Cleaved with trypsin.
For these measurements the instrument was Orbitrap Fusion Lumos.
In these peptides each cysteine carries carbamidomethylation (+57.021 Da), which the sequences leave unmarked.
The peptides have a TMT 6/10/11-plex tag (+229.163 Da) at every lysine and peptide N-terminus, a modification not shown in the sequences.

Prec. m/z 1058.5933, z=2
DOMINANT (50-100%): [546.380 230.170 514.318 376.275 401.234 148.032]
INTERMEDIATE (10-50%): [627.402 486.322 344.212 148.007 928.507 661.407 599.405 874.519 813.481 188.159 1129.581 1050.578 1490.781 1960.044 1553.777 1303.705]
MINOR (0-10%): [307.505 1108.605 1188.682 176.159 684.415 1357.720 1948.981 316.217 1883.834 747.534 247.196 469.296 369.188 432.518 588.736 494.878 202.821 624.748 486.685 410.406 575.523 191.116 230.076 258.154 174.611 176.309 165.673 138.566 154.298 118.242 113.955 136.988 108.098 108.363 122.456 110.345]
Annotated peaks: internal DN 230.076, whole tag 230.170, a(1) 316.217, b(1) 344.212, y(1) 376.275, b(2) 401.234, a(3) 486.322, b(3) 514.318, y(3) 546.380, a(4) 599.405, b(4) 627.402, y(4) 661.407, b(5) 813.481, y(6) 874.519, b(6) 928.507, b(8) 1129.581, y(9) 1188.682, y(10) 1303.705, b(12)-NH3 1553.777
Proposed sequence: NGLLWDNSLNVDGIK
Match probability: 0.99
Molecular formula: C89[13C]8H156N22[15N]2O28
Theoretical neutral mass: 2115.1730 Da
Precursor mass error: -0.4 ppm
Explained intensity: 65%
Bond coverage: 11 of 14
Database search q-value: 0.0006
Precursor neutral mass: 2115.172 Da